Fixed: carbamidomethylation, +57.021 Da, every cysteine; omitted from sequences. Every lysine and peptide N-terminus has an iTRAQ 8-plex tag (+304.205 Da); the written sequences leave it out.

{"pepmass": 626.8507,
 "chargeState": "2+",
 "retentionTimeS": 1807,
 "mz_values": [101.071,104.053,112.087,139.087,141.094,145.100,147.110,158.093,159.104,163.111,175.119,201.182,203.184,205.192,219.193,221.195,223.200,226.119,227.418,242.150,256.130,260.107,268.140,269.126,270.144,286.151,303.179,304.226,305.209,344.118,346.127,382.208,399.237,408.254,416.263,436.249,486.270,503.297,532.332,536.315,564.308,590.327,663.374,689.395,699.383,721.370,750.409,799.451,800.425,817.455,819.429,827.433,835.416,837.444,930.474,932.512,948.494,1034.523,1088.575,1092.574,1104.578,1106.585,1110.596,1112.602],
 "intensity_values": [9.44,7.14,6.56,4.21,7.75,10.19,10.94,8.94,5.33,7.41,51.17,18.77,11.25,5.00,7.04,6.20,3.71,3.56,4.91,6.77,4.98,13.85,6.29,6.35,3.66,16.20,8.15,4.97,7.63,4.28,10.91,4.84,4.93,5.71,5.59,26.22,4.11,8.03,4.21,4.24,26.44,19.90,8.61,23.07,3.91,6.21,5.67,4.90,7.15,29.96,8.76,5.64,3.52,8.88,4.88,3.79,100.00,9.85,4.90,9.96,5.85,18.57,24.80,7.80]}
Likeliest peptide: MQVSSLQR
Certainty: near certain
Not ruled out: none close
Modified residues: only the fixed ones | Elemental formula: C45[13C]7H93N16[15N]O16S | Calculated mass: 1251.6912 Da | Error: -3.5 ppm | Explained intensity: 45% | Bonds covered: 7 of 7 | Precursor neutral mass: 1251.687 Da | Termini: one end was not made by the enzyme | Order not fixed by the main ion series: none
Assignments: Imm-Q at 101.071 | Imm-M at 104.053 | Imm-R-NH3 at 112.087 | y1-NH3+ at 158.093 | y1+ at 175.119 | internal LQ at 242.150 | y2-NH3+ at 286.151 | y2+ at 303.179 | y3-NH3+ at 399.237 | a1+ at 408.254 | y3+ at 416.263 | b1+ at 436.249 | y4-NH3+ at 486.270 | y4+ at 503.297 | a2+ at 536.315 | b2+ at 564.308 | y5+ at 590.327 | b3+ at 663.374 | y6+ at 689.395 | b4+ at 750.409 | y7-H2O+ at 799.451 | y7-NH3+ at 800.425 | y7+ at 817.455 | b5-H2O+ at 819.429 | b5+ at 837.444 | b6-H2O+ at 932.512

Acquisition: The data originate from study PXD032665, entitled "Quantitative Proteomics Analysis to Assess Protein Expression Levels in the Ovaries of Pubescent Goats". Organism of origin: Capra hircus. Conditions of this sample: strain: Anhui white goat; material: ovary; itraq mix: prepubertal and pubertal ovaries. Proteins were cut into peptides with trypsin. The instrument used was Q Exactive HF.